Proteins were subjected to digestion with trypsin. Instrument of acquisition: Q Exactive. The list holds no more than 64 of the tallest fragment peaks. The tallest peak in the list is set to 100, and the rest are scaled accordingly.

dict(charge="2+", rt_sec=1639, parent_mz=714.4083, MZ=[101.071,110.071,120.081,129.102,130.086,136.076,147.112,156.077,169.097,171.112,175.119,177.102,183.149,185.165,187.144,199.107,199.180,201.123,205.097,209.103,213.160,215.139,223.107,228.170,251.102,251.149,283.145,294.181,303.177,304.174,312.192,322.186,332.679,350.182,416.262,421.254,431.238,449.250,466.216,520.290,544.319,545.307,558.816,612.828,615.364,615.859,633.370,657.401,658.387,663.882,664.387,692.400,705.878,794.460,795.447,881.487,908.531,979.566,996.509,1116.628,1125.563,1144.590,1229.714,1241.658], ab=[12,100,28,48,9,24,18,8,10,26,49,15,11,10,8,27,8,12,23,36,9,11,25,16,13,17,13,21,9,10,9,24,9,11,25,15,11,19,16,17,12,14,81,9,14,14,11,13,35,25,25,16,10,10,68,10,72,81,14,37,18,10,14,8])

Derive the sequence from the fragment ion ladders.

At charge 2+, a precursor m/z of 714.4083 gives a neutral mass of 1426.802 Da.

Take water plus a proton (19.018) as the start and read the y series from the C-terminus:
y1 175.119: +156.101 = R
y 303.177: +128.058 = tentatively Q, or A + G, order unknown
y 416.262: +113.085 = L/I
y 545.307: +129.045 = E
y 658.387: +113.080 = L/I
y 795.447: +137.060 = H
y 908.531: +113.084 = L/I
y 979.566: +71.035 = A
y 1116.628: +137.062 = H
y 1229.714: +113.086 = L/I
Step from the last y ion to MH+: 198.10 = tentatively P + T, order unknown

b ions, from the N-terminus, starting at a proton (1.007):
b2 199.107: +198.100 = tentatively P + T, order unknown
b3 312.192: +113.085 = L/I
b4 449.250: +137.058 = H
b5 520.290: +71.040 = A
b6 633.370: +113.080 = L/I

The steps fix [gap 198.100]LHALHLEL[gap 128.058]R, where a mass stands for residues that they leave open. I and L are not distinguished.

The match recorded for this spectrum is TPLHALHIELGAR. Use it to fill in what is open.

Gap 198.100 -> TP (198.100)
Gap 128.058 -> GA (128.059)
Total: 1426.804 Da calculated, 1426.802 Da from the precursor.

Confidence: secure
Fragment ions: 110.071 [immonium H], 558.816 [y10++], 979.566 [y9], 908.531 [y8], 795.447 [y7], 175.119 [y1], 1116.628 [y10], 209.103 [internal HA], 658.387 [y6], 199.107 [b2], 171.112 [a2], 416.262 [y4], 664.387 [y12++ 13C], 663.882 [y12++], 322.186 [internal LHA], 294.181 [b3-H2O], 449.250 [b4], 251.149 [internal LH], 520.290 [b5], 421.254 [a4], 1229.714 [y11], 545.307 [y5], 615.364 [y11++], 431.238 [b4-H2O], 633.370 [b6], 312.192 [b3], 303.177 [y3]